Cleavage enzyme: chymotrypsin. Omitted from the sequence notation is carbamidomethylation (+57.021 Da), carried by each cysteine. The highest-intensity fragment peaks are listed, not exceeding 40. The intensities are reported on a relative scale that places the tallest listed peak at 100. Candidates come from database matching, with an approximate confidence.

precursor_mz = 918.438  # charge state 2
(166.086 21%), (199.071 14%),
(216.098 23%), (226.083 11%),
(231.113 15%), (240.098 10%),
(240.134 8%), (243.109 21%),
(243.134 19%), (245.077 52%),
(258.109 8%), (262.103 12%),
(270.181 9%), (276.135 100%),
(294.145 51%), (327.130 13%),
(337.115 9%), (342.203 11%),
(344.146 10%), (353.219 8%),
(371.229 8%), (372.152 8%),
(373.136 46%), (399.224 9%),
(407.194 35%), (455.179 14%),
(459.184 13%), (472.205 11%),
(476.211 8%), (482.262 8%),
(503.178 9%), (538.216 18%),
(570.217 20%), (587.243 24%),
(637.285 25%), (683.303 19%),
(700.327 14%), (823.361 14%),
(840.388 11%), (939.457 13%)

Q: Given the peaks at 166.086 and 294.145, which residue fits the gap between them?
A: The residue matching the gap of 128.059 is glutamine (Q), residue mass 128.059.

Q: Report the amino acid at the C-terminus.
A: It is phenylalanine (F).

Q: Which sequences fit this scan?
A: NTENQLGTVIEVN(deam)EQF - 95%

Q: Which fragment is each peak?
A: 166.086: y1; 294.145: y2; 538.216: y4; 637.285: y5; 216.098: b2; 459.184: b4; 587.243: b5; 700.327: b6; 276.135: y2-H2O; 199.071: b2-NH3; 327.130: b3-H2O; 570.217: b5-NH3; 683.303: b6-NH3; 840.388: b8-H2O; 939.457: b9-H2O; 342.203: VIE internal; 344.146: EVN(deam) internal; 371.229: LGTV internal; 372.152: ENQ internal; 373.136: N(deam)EQ internal; 472.205: VN(deam)EQ internal

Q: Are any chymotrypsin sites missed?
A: The peptide has 1, after L6.

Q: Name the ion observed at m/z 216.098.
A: m/z: 216.098 | Ion: b2 | Description: the first 2 residues (NT), charge 1+

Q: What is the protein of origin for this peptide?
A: Probable voltage-dependent anion-selective channel (vdac-1, Q21752), residues 77 to 92.

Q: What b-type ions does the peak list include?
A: b2, b4, b5 and b6.